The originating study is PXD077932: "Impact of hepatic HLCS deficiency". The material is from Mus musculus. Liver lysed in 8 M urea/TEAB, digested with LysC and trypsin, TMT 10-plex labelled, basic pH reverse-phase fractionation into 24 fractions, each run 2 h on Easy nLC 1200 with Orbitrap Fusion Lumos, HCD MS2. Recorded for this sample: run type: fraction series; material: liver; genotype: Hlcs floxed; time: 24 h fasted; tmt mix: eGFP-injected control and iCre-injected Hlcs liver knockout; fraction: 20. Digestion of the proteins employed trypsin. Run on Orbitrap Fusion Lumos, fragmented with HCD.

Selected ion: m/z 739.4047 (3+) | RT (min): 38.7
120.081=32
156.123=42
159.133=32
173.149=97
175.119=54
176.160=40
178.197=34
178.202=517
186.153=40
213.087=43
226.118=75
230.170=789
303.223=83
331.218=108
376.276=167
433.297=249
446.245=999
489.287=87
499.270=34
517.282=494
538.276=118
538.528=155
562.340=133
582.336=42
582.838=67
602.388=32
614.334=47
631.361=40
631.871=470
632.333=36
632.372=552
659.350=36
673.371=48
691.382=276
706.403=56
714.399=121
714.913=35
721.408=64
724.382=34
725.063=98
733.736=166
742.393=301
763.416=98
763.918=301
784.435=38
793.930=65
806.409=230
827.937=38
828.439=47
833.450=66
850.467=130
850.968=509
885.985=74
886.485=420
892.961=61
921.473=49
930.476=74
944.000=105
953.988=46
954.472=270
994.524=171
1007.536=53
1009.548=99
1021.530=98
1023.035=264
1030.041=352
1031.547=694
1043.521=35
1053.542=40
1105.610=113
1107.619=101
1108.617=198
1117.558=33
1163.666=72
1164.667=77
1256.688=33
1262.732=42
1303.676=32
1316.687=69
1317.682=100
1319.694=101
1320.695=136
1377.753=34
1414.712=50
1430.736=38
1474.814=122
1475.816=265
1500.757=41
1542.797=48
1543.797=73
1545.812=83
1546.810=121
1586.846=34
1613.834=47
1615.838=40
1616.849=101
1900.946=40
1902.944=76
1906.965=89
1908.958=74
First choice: (tmt)-TDAPQPDVK(tmt)DEEGK(tmt) (0.99)
Precursor error: -0.8 ppm
Backbone bonds with an ion: 13 of 13
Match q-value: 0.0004
Protein match: Calnexin (Canx, P35564)
Location: 518-531
Species: Mus musculus
Precursor neutral mass: 2215.192 Da
Order not shown by the fragments: none
Fragment annotation:
230.170 → intact tag
303.223 → a1
331.218 → b1
376.276 → y1
433.297 → y2
446.245 → b2
489.287 → a3
499.270 → b3-H2O
517.282 → b3
562.340 → y3
582.336 → y6^2
614.334 → b4
631.871 → y7^2
632.372 → y7^2 iso1
673.371 → y4-H2O
691.382 → y4
714.399 → a5
724.382 → b5-H2O
733.736 → parent-NH3^3
742.393 → b5
763.416 → b10^2
784.435 → PDVK(tmt)D internal
806.409 → y5
827.937 → b11^2
828.439 → b11^2 iso1
850.467 → y11^2
885.985 → y12^2
954.472 → b7
1053.542 → b8
1163.666 → y6
1164.667 → y6 iso1
1262.732 → y7
1377.753 → y8
1474.814 → y9